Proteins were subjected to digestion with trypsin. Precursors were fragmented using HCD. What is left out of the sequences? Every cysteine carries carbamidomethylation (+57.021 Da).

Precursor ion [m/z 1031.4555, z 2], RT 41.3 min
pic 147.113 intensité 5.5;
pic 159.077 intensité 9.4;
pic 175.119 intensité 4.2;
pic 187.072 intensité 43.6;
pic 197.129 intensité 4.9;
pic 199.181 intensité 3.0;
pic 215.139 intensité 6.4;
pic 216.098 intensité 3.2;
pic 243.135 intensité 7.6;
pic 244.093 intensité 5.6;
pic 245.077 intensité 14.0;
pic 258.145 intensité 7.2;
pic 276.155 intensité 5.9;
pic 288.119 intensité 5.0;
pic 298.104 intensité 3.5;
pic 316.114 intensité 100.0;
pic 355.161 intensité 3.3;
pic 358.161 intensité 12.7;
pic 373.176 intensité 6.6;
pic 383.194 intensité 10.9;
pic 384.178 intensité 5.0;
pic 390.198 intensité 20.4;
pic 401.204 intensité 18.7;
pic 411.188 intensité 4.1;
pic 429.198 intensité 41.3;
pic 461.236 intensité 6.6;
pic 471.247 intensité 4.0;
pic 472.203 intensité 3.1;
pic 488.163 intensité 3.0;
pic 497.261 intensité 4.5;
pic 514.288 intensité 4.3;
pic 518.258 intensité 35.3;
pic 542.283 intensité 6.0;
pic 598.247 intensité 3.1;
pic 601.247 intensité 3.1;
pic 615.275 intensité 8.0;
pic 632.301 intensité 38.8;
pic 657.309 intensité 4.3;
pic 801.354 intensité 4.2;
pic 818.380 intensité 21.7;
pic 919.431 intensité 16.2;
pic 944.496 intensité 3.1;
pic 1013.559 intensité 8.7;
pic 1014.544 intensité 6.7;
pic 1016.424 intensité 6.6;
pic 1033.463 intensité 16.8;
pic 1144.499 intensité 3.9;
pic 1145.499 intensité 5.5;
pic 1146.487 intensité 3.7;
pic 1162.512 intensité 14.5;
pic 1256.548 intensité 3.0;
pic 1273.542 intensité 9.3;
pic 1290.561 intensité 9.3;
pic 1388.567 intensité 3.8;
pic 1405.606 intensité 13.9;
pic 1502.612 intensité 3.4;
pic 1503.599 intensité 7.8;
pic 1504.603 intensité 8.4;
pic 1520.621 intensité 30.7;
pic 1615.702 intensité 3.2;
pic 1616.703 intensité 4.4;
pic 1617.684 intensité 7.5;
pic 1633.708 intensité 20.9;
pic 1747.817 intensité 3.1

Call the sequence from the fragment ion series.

The precursor sits at m/z 1031.4555 with charge 2+, so the neutral mass is 2060.896 Da.

y ions, from the C-terminus, starting at water plus a proton (19.018):
y1 147.113: +128.095 = K
y2 276.155: +129.042 = E
y3 390.198: +114.043 = N
y4 461.236: +71.038 = A
y5 518.258: +57.022 = G
y6 632.301: +114.043 = N
y7 818.380: +186.079 = W
y8 919.431: +101.051 = T
y9 1033.463: +114.032 = N
y10 1162.512: +129.049 = E
y11 1290.561: +128.049 = Q
y12 1405.606: +115.045 = D
y13 1520.621: +115.015 = D
y14 1633.708: +113.087 = L/I
From: last y ion; to: whole peptide (MH+); difference: 428.20 = a stretch of undetermined residues

b series, reading in from the N-terminus, initial value a proton (1.007):
b ion 187.072: +186.065 = maybe W, or A + D, or E + G; order not shown
b ion 316.114: +129.042 = E
b ion 429.198: +113.084 = L/I
b ion 542.283: +113.085 = L/I
b ion 657.309: +115.026 = D

From these steps alone: (186.065 Da)ELLDDQENTWNGANEK. L stands for leucine or isoleucine, which have the same mass.

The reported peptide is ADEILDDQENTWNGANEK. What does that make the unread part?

186.065 = AD (calculated 186.064)
Calculated mass 2060.892 Da; observed 2060.896 Da.

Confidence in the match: secure
What each peak is:
316.114,b3
187.072,b2
429.198,b4
632.301,y6
518.258,y5
1520.621,y13
818.380,y7
1633.708,y14
390.198,y3
401.204,a4
1033.463,y9
919.431,y8
1162.512,y10
245.077,DE internal
1405.606,y12
358.161,DEI internal
159.077,a2
1290.561,y11
1273.542,y11-NH3
1504.603,y13-NH3 isotope
615.275,y6-NH3
1503.599,y13-NH3
243.135,EI internal
258.145,y2-H2O
461.236,y4
373.176,y3-NH3
215.139,EI-CO internal
542.283,b5
276.155,y2
244.093,DQ internal
147.113,y1
1145.499,y10-H2O isotope
288.119,a3
1616.703,y14-H2O isotope
657.309,b6
514.288,a5
801.354,y7-NH3
411.188,b4-H2O
471.247,DEIL internal
1144.499,y10-H2O
1388.567,y12-NH3
298.104,b3-H2O
1502.612,y13-H2O
216.098,NT internal
1615.702,y14-H2O
472.203,LDDQ internal
488.163,DDQE internal